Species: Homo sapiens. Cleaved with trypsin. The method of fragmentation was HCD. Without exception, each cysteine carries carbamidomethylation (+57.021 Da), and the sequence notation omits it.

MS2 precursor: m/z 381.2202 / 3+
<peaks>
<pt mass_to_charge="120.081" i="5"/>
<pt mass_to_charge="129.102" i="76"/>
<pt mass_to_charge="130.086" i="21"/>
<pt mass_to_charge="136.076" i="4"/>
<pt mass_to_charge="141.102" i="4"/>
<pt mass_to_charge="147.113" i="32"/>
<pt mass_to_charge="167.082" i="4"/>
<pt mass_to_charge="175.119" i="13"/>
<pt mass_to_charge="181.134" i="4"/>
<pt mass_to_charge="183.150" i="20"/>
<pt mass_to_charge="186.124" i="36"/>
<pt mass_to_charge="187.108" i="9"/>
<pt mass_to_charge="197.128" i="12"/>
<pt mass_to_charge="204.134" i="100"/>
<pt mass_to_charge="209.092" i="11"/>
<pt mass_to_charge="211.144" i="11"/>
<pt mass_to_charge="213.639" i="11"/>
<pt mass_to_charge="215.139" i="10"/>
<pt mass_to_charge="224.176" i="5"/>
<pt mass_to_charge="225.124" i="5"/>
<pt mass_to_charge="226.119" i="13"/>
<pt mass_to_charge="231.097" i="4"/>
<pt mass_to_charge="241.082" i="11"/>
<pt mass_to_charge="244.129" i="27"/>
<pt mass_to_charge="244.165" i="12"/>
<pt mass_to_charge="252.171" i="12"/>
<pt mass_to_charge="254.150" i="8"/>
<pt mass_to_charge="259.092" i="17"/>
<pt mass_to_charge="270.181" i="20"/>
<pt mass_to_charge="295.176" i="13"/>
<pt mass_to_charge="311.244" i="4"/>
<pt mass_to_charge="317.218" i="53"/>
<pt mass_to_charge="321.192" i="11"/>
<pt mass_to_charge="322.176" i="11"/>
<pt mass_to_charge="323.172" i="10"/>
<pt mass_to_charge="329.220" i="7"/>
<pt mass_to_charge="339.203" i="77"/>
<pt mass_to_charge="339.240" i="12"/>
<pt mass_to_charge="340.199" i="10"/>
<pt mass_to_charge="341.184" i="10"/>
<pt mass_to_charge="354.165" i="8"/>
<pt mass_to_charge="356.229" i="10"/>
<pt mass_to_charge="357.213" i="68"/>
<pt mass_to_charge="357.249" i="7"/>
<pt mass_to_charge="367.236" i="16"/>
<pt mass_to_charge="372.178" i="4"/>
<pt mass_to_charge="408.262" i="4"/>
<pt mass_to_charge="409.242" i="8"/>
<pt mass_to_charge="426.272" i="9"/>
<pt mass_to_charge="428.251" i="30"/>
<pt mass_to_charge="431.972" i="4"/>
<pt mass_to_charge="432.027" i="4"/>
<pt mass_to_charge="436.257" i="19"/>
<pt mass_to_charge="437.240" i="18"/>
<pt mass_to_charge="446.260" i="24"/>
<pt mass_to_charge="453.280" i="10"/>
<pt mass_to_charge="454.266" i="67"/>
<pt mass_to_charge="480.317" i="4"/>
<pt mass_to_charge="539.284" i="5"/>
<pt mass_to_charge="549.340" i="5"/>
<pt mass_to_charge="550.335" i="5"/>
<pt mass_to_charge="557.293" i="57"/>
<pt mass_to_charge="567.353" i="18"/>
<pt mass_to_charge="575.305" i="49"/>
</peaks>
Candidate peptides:
1. N[+0.9840]KLPIEELGK (prob. 99%)
PTMs: deamidation on N1
Precursor mass error: -0.2 ppm
Bonds covered: 8 of 9
From protein: Aprataxin and PNK-like factor (APLF, Q8IW19)
Position in protein: 294-303
Fragment ions:
147.113 y1
204.134 y2
317.218 y3
446.260 y4
575.305 y5
244.129 b2
357.213 b3
454.266 b4
567.353 b5
129.102 y1-18
130.086 y1-17
186.124 y2-18
187.108 y2-17
428.251 y4-18
557.293 y5-18
226.119 b2-18
339.203 b3-18
436.257 b4-18
437.240 b4-17
549.340 b5-18
329.220 a3
426.272 a4
183.150 int(LP-28)
211.144 int(LP)
231.097 int(EE-28)
241.082 int(EE-18)
259.092 int(EE)
339.240 int(KLP)
354.165 int(IEE-18)
372.178 int(IEE)